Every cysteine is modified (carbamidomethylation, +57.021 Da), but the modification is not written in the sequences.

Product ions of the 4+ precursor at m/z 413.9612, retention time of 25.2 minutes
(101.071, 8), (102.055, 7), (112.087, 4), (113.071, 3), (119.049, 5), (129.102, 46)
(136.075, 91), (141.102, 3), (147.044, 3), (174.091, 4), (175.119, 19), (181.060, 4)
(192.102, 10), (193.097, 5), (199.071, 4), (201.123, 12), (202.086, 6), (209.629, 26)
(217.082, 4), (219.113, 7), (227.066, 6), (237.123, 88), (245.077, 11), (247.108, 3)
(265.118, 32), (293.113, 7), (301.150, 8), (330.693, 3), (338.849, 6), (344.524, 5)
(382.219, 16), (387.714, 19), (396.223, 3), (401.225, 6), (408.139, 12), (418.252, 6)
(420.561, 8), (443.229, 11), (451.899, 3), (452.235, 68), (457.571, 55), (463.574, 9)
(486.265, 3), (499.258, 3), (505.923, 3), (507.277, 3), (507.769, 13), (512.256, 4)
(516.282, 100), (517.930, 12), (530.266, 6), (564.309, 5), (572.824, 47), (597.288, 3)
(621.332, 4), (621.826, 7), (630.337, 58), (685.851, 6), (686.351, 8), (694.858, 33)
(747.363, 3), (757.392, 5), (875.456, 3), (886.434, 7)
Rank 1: TYEDIKENLESRR
Conf.: confident, 99%
Modified residues: none | Calculated monoisotopic mass: 1651.8166 Da | Error: -0.5 ppm | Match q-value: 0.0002 | Protein's organism: Homo sapiens | Order taken from the database: L9-E10, S11-R12
Marked peaks: 102.055: E immonium | 112.087: R-NH3 immonium | 136.075: Y immonium | 175.119: y1 | 199.071: internal ES-H2O | 209.629: y3++ | 217.082: internal ES | 227.066: internal ED-H2O | 237.123: a2 | 245.077: internal ED | 247.108: b2-H2O | 265.118: b2 | 293.113: internal YE | 330.693: y5++ | 344.524: y8+++ | 382.219: y9+++ | 387.714: y6++ | 401.225: y3-NH3 | 408.139: internal YED | 418.252: y3 | 420.561: y10+++ | 443.229: y7-H2O++ | 452.235: y7++ | 463.574: y11+++ | 486.265: internal LESR | 507.277: y8-H2O++ | 507.769: y8-NH3++ | 516.282: y8++ | 517.930: y12+++ | 530.266: y4-NH3 | 564.309: y9-NH3++ | 572.824: y9++ | 621.332: y10-H2O++ | 621.826: y10-NH3++ | 630.337: y10++ | 685.851: y11-H2O++ | 686.351: y11-NH3++ | 694.858: y11++ | 757.392: y6-NH3 | 886.434: y7-NH3

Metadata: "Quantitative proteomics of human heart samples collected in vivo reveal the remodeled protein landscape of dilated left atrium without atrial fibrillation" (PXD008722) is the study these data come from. Sample species: Homo sapiens. The sample: material: right atrium biopsy; clinical group: mitral valve regurgitation; fraction: 1. Digest: trypsin. Fragmentation: HCD; instrument: Q Exactive.